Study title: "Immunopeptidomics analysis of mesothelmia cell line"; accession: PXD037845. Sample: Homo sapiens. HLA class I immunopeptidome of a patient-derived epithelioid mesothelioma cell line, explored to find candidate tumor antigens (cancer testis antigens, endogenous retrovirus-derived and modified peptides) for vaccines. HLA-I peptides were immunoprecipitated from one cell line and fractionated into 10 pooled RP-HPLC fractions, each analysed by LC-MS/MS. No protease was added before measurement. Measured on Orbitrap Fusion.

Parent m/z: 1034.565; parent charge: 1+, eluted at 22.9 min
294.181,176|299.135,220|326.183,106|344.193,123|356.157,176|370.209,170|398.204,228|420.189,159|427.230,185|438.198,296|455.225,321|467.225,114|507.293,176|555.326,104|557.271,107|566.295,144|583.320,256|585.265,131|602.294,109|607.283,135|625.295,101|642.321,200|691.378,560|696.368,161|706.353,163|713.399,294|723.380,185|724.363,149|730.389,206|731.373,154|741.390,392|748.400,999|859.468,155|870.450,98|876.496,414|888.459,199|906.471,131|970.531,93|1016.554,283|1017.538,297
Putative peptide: GTKGPSNVFK - 0.99
Monoisotopic mass: 1033.5556 Da | Matched intensity: 69% | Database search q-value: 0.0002 | Protein match: Exosome RNA helicase MTR4 (MTREX, P42285) | Observed mass: 1033.558 Da
Peak assignments: 294.181 = y2, 507.293 = y4, 691.378 = y6, 748.400 = y7, 876.496 = y8, 344.193 = b4, 642.321 = b7, 741.390 = b8, 888.459 = b9, 730.389 = y7-H2O, 731.373 = y7-NH3, 859.468 = y8-NH3, 625.295 = b7-NH3, 723.380 = b8-H2O, 724.363 = b8-NH3, 870.450 = b9-H2O, 713.399 = a8, 1016.554 = precursor-H2O, 1017.538 = precursor-NH3, 299.135 = internal PSN, 356.157 = internal GPSN, 370.209 = internal KGPS, 398.204 = internal PSNV